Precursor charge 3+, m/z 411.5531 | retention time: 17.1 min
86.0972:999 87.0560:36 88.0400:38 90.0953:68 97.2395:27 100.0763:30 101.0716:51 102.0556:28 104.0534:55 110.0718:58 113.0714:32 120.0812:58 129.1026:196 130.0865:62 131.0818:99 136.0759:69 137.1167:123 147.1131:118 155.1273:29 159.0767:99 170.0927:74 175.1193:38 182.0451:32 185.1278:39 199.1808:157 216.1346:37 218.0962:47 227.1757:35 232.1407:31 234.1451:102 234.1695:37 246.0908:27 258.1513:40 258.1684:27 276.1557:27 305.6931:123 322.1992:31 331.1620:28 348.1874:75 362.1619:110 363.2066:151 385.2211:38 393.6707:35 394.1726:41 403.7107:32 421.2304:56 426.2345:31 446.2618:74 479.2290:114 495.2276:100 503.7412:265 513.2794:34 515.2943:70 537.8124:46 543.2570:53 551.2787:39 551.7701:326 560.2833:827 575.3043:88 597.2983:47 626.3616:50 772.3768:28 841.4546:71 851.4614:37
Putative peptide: ILRDQQMNSK
How sure: very strong, 99%
Mods: none
Calculated mass: 1231.6343 Da
Precursor error: +2.6 ppm
Intensity explained: 64%
Protein: Protein alan shepard (shep, Q8MSV2)
Precursor neutral mass: 1231.637 Da
Residues whose order the peaks leave open: R3-Q5
Explained peaks: L/I immonium at 86.10 | N immonium at 87.06 | D immonium at 88.04 | Q immonium at 101.07 | M immonium at 104.05 | y1-H2O at 129.10 | y1-NH3 at 130.09 | y1 at 147.11 | a2 at 199.18 | y2-H2O at 216.13 | int. MN-CO at 218.10 | b2 at 227.18 | y2 at 234.15 | int. MN at 246.09 | y3-NH3 at 331.16 | y3 at 348.19 | int. LRD at 385.22 | y4 at 479.23 | y8-NH3++ at 495.23 | y8++ at 503.74 | int. LRDQ at 513.28 | y9-H2O++ at 551.28 | y9-NH3++ at 551.77 | y9++ at 560.28 | b5 at 626.36

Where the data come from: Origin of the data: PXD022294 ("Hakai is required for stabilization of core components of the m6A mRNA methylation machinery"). Sample: Drosophila melanogaster. Protease: trypsin. Precursors were fragmented using HCD; instrument: Q Exactive Plus.